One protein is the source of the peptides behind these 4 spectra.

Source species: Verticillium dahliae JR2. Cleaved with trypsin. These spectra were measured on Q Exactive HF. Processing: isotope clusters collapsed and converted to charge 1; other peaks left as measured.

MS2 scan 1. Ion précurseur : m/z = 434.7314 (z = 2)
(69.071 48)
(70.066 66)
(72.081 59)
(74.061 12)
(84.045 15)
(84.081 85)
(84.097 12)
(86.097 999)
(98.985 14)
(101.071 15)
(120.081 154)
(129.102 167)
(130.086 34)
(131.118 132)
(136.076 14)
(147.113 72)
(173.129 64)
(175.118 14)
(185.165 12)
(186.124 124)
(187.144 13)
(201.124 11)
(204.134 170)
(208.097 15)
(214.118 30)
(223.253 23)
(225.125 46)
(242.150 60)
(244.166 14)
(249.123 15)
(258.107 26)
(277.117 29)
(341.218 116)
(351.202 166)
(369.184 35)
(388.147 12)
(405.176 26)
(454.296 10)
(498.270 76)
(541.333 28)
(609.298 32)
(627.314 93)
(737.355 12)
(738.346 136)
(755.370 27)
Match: IQEFFGK
Estimated confidence: almost certain, 99%
Assignments:
(69.071 48) n/a
(70.066 66) n/a
(72.081 59) n/a
(74.061 12) n/a
(84.045 15) immonium E-H2O
(84.081 85) immonium K-NH3
(84.097 12) n/a
(86.097 999) immonium L/I
(98.985 14) n/a
(101.071 15) immonium Q
(120.081 154) immonium F
(129.102 167) y1-H2O
(130.086 34) y1-NH3
(131.118 132) n/a
(136.076 14) n/a
(147.113 72) y1
(173.129 64) n/a
(175.118 14) n/a
(185.165 12) n/a
(186.124 124) y2-H2O
(187.144 13) n/a
(201.124 11) n/a
(204.134 170) y2
(208.097 15) n/a
(214.118 30) n/a
(223.253 23) n/a
(225.125 46) b2-NH3
(242.150 60) b2
(244.166 14) n/a
(249.123 15) int EF-CO
(258.107 26) int QE
(277.117 29) int EF
(341.218 116) n/a
(351.202 166) y3
(369.184 35) y6-H2O++
(388.147 12) n/a
(405.176 26) int QEF
(454.296 10) n/a
(498.270 76) y4
(541.333 28) n/a
(609.298 32) y5-H2O
(627.314 93) y5
(737.355 12) y6-H2O
(738.346 136) y6-NH3
(755.370 27) y6

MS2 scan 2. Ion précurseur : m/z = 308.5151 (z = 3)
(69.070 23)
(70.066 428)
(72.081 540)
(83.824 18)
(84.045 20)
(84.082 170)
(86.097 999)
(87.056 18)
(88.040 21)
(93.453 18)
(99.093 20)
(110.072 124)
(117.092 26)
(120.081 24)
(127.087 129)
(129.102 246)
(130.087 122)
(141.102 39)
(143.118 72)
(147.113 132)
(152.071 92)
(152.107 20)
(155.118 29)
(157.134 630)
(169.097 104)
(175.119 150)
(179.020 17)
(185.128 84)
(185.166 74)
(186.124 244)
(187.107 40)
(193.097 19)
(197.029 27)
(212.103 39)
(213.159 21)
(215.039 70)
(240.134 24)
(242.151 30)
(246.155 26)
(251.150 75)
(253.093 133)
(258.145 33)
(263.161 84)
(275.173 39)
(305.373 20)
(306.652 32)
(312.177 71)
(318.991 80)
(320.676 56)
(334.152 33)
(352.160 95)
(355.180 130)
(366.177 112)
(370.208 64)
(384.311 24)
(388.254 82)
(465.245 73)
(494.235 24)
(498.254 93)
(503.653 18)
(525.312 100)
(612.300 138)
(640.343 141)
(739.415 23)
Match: AIVDHLQK
Estimated confidence: almost certain, 99%
Assignments:
(69.070 23) n/a
(70.066 428) n/a
(72.081 540) immonium V
(83.824 18) n/a
(84.045 20) immonium Q-NH3
(84.082 170) immonium K-NH3
(86.097 999) immonium L/I
(87.056 18) n/a
(88.040 21) immonium D
(93.453 18) n/a
(99.093 20) n/a
(110.072 124) immonium H
(117.092 26) n/a
(120.081 24) n/a
(127.087 129) n/a
(129.102 246) y1-H2O
(130.087 122) y1-NH3
(141.102 39) n/a
(143.118 72) n/a
(147.113 132) y1
(152.071 92) n/a
(152.107 20) n/a
(155.118 29) n/a
(157.134 630) a2
(169.097 104) n/a
(175.119 150) n/a
(179.020 17) n/a
(185.128 84) b2
(185.166 74) int IV-CO
(186.124 244) n/a
(187.107 40) n/a
(193.097 19) n/a
(197.029 27) n/a
(212.103 39) n/a
(213.159 21) int IV
(215.039 70) n/a
(240.134 24) n/a
(242.151 30) int LQ
(246.155 26) n/a
(251.150 75) int HL
(253.093 133) int DH
(258.145 33) y2-NH3
(263.161 84) y4++
(275.173 39) y2
(305.373 20) n/a
(306.652 32) n/a
(312.177 71) n/a
(318.991 80) n/a
(320.676 56) y5++
(334.152 33) n/a
(352.160 95) int VDH
(355.180 130) n/a
(366.177 112) int DHL
(370.208 64) y6++
(384.311 24) n/a
(388.254 82) y3
(465.245 73) int IVDH
(494.235 24) int DHLQ
(498.254 93) n/a
(503.653 18) n/a
(525.312 100) y4
(612.300 138) n/a
(640.343 141) y5
(739.415 23) y6

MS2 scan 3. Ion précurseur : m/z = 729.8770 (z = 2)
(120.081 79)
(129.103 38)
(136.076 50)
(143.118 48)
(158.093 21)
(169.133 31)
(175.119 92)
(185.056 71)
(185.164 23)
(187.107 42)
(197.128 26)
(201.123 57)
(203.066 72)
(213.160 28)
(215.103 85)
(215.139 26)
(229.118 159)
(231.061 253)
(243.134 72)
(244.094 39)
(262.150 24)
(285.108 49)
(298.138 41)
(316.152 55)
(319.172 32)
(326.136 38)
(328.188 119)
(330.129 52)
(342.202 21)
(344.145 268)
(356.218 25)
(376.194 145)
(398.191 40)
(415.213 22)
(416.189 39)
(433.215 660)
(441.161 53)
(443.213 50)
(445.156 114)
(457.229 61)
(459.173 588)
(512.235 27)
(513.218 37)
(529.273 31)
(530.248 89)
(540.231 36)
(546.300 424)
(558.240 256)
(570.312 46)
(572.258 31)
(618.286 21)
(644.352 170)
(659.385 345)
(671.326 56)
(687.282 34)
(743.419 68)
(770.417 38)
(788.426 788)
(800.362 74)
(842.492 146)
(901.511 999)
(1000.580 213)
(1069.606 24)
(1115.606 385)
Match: DDIDVIEILGGGSR
Estimated confidence: almost certain, 99%
Assignments:
(120.081 79) n/a
(129.103 38) n/a
(136.076 50) n/a
(143.118 48) n/a
(158.093 21) y1-NH3
(169.133 31) n/a
(175.119 92) y1
(185.056 71) n/a
(185.164 23) int VI-CO
(187.107 42) int DV-CO
(197.128 26) n/a
(201.123 57) int DI-CO
(203.066 72) a2
(213.160 28) int VI
(215.103 85) int DV
(215.139 26) int IE-CO
(229.118 159) int DI
(231.061 253) b2
(243.134 72) int IE
(244.094 39) n/a
(262.150 24) y2
(285.108 49) n/a
(298.138 41) n/a
(316.152 55) a3
(319.172 32) y3
(326.136 38) b3-H2O
(328.188 119) int IDV
(330.129 52) n/a
(342.202 21) int VIE
(344.145 268) b3
(356.218 25) int IEI
(376.194 145) y4
(398.191 40) n/a
(415.213 22) n/a
(416.189 39) y5-NH3
(433.215 660) y5
(441.161 53) b4-H2O
(443.213 50) int DIDV
(445.156 114) n/a
(457.229 61) int DVIE
(459.173 588) b4
(512.235 27) n/a
(513.218 37) n/a
(529.273 31) y6-NH3
(530.248 89) a5
(540.231 36) b5-H2O
(546.300 424) y6
(558.240 256) b5
(570.312 46) n/a
(572.258 31) n/a
(618.286 21) n/a
(644.352 170) n/a
(659.385 345) y7
(671.326 56) b6
(687.282 34) n/a
(743.419 68) n/a
(770.417 38) y8-H2O
(788.426 788) y8
(800.362 74) b7
(842.492 146) n/a
(901.511 999) y9
(1000.580 213) y10
(1069.606 24) n/a
(1115.606 385) y11

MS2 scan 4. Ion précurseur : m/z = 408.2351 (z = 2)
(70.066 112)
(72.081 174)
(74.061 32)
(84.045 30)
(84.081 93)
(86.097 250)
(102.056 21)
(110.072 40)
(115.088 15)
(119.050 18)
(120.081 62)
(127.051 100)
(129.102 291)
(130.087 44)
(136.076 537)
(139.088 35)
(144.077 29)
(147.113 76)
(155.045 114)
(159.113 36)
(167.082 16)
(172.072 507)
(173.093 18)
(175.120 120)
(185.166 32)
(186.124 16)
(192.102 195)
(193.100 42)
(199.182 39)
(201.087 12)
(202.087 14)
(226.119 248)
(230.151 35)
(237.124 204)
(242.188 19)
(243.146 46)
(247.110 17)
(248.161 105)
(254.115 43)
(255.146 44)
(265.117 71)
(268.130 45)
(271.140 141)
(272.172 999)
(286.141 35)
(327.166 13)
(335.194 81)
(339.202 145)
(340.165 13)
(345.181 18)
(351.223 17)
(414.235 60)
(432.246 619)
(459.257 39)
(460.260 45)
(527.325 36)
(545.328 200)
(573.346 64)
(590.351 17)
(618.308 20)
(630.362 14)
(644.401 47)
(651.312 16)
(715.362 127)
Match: GNVLPSTK
Estimated confidence: almost certain, 99%
Assignments:
(70.066 112) immonium P
(72.081 174) immonium V
(74.061 32) immonium T
(84.045 30) n/a
(84.081 93) immonium K-NH3
(86.097 250) immonium L/I
(102.056 21) n/a
(110.072 40) n/a
(115.088 15) n/a
(119.050 18) n/a
(120.081 62) n/a
(127.051 100) n/a
(129.102 291) y1-H2O
(130.087 44) y1-NH3
(136.076 537) n/a
(139.088 35) n/a
(144.077 29) a2
(147.113 76) y1
(155.045 114) b2-NH3
(159.113 36) n/a
(167.082 16) n/a
(172.072 507) b2
(173.093 18) n/a
(175.120 120) n/a
(185.166 32) n/a
(186.124 16) n/a
(192.102 195) n/a
(193.100 42) n/a
(199.182 39) n/a
(201.087 12) n/a
(202.087 14) n/a
(226.119 248) n/a
(230.151 35) y2-H2O
(237.124 204) n/a
(242.188 19) n/a
(243.146 46) a3
(247.110 17) n/a
(248.161 105) y2
(254.115 43) b3-NH3
(255.146 44) n/a
(265.117 71) n/a
(268.130 45) int PST-H2O
(271.140 141) b3
(272.172 999) n/a
(286.141 35) int PST
(327.166 13) n/a
(335.194 81) y3
(339.202 145) n/a
(340.165 13) n/a
(345.181 18) n/a
(351.223 17) n/a
(414.235 60) y4-H2O
(432.246 619) y4
(459.257 39) n/a
(460.260 45) n/a
(527.325 36) y5-H2O
(545.328 200) y5
(573.346 64) n/a
(590.351 17) n/a
(618.308 20) n/a
(630.362 14) n/a
(644.401 47) y6
(651.312 16) n/a
(715.362 127) n/a

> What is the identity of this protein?
Heat shock protein Hsp88 (BJF96_g2480, A0A2J8CB36).

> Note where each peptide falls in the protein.
AIVDHLQK (238-245), DDIDVIEILGGGSR (331-344), IQEFFGK (352-358), GNVLPSTK (423-430).

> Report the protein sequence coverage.
Together they cover 37 out of 719 residues (5%).